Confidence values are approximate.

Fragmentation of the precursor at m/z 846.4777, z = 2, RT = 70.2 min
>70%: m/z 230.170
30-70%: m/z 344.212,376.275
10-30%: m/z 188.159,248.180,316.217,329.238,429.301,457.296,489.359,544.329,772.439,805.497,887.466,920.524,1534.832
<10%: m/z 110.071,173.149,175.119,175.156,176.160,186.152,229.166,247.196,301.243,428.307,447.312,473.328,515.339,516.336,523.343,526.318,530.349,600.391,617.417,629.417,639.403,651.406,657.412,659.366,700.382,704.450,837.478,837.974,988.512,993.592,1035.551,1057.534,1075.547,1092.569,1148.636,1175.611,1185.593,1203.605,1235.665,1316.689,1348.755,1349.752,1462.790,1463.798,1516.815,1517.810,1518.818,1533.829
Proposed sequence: (tmt)-NLSIDDTSQIK(tmt) - confident, 99%
Modified residues: a TMT 6/10/11-plex tag on the N-terminus and a TMT 6/10/11-plex tag on K11
Formula: C67[13C]8H128N16[15N]2O25
Calculated mass: 1690.9507 Da
Explained intensity: 77%
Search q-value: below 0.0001
Protein match: Titin (TTN, A0A5F5PKC5)
Neutral mass: 1690.941 Da
Peak assignments:
cleaved tag: 230.170
y1: 376.275
b1: 344.212
b3: 544.329
b6: 887.466
b2: 457.296
b5: 772.439
y5: 805.497
y2: 489.359
a2: 429.301
y6: 920.524
a1: 316.217
y4: 704.450
y9: 1235.665
y7: 1035.551
b4: 657.412
precursor-NH3^2: 837.974
b9: 1203.605
y3: 617.417
b3-H2O: 526.318
a3: 516.336
b7: 988.512
b8: 1075.547
b9-H2O: 1185.593
b10: 1316.689
y8: 1148.636
a4: 629.417
b8-H2O: 1057.534
y10 13C: 1349.752
y10: 1348.755
b4-H2O: 639.403
a9: 1175.611
y3-NH3: 600.391
precursor-H2O^2: 837.478

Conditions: The biological source of the sample is Equus caballus. Digest: trypsin. Mass spectrometer used: Q Exactive HF.